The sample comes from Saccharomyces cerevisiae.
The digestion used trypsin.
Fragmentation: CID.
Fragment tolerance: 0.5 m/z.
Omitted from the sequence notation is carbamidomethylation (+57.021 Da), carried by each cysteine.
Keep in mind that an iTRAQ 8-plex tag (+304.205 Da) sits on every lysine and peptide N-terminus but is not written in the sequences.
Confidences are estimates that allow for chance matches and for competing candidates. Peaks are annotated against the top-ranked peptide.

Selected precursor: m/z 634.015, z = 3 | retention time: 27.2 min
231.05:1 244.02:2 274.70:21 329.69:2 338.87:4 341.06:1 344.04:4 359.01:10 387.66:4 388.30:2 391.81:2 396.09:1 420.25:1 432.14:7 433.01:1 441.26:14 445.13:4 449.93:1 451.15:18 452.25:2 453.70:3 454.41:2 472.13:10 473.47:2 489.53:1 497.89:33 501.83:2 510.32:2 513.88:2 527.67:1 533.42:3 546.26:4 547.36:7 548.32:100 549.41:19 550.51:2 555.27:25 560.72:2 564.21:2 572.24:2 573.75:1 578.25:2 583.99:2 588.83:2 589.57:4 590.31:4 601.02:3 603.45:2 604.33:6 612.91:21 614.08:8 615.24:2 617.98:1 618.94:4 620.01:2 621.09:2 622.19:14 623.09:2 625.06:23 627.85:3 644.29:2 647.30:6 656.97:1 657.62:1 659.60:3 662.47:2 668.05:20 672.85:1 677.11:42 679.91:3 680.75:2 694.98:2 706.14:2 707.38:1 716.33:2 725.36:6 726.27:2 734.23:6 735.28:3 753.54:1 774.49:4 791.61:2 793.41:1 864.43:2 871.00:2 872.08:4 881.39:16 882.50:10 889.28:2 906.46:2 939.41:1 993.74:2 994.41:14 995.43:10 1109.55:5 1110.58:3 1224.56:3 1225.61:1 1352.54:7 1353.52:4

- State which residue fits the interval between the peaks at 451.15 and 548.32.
  A gap of 97.17 fits proline (P), residue mass 97.05.

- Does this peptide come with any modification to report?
  None.

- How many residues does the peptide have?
  11 amino acid residues.

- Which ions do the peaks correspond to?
  548.32 (y2), 677.11 (b9++), 497.89 (b6++), 555.27 (b7++), 274.70 (y2++), 612.91 (b8++), 549.41 (y2 13C), 451.15 (y1), 881.39 (b5), 441.26 (b5++), 994.41 (b6), 995.43 (b6 13C), 882.50 (b5 13C), 432.14 (b5-H2O++), 1352.54 (b9), 734.23 (b4), 647.30 (b3), 725.36 (b10++), 1109.55 (b7), 1353.52 (b9 13C), 546.26 (b7-H2O++), 1110.58 (b7 13C), 453.70 (y5++), 735.28 (b4 13C), 1224.56 (b8), 906.46 (y5), 452.25 (y1 13C), 1225.61 (b8 13C)

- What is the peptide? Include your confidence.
  DLNSFLDDQPK [99%]

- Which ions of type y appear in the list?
  y1, y2 and y5.

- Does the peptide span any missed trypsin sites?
  None were missed.

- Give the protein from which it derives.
  [NU+] prion formation protein 1 (NEW1, Q08972), residues 8 to 18.